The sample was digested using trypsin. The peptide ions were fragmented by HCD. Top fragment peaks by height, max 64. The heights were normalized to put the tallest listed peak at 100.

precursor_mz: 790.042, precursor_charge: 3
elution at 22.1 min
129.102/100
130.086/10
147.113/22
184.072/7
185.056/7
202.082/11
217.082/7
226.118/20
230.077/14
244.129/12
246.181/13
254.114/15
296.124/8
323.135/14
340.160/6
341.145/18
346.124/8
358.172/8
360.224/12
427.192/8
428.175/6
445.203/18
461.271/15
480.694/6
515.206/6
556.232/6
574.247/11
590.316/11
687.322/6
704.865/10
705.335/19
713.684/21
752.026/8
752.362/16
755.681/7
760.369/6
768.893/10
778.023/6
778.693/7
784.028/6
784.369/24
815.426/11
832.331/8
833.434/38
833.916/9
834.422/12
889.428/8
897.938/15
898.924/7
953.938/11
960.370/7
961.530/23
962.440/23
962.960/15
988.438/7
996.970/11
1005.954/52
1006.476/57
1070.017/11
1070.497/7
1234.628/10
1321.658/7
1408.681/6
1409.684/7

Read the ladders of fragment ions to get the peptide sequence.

Precursor (3+) at m/z 790.042: neutral mass 2367.104 Da.

y ladder from the C-terminus, baseline water + proton = 19.018:
y1 147.113: +128.095 = K
y2 246.181: +99.068 = V
y3 360.224: +114.043 = N
y4 461.271: +101.047 = T
y5 590.316: +129.045 = E
y6 705.335: +115.019 = D
y7 833.434: +128.099 = K
y8 961.530: +128.096 = K
Remaining mass between the last y ion and MH+: 1406.58 = a stretch of undetermined residues

Stepping through the b ions from the N-terminus, beginning from a proton (1.007):
b2 230.077: +229.070 = tentatively D + N, order unknown
b3 358.172: +128.095 = K
b4 445.203: +87.031 = S
b5 574.247: +129.044 = E
b7 832.331: +258.084 = a gap consistent with E + E

Between the cleavages of b 832.331 and y 961.530, by the precursor mass: 575.26 = a stretch of undetermined residues

Putting the steps together: <229.070>KSE<258.084><575.26>KKDETNVK. This is not a full sequence.

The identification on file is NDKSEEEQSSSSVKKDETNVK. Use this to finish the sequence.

229.070: ND, 229.070 by calculation
258.084: EE, 258.085 by calculation
575.26: QSSSSV, 575.255 by calculation
Peptide mass: 2367.104 Da (calculated).

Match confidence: 99%
Matched peaks: 129.102 [y1-H2O], 130.086 [y1-NH3], 147.113 [y1], 202.082 [a2], 217.082 [int(SE)], 230.077 [b2], 244.129 [int(DK)], 246.181 [y2], 340.160 [b3-H2O], 341.145 [b3-NH3], 346.124 [int(SEE)], 358.172 [b3], 360.224 [y3], 427.192 [b4-H2O], 428.175 [b4-NH3], 445.203 [b4], 461.271 [y4], 480.694 [b8^2+], 515.206 [b9-H2O^2+], 556.232 [b5-H2O], 574.247 [b5], 590.316 [y5], 704.865 [y13^2+], 705.335 [y6], 713.684 [y19^3+], 752.026 [y20^3+], 752.362 [y20^3+ M+1], 768.893 [y14^2+], 784.369 [precursor-NH3^3+], 815.426 [y7-H2O], 832.331 [b7], 833.434 [y7], 889.428 [y16-NH3^2+], 897.938 [y16^2+], 953.938 [y17-NH3^2+], 961.530 [y8], 996.970 [y18-H2O^2+], 1070.017 [y19^2+]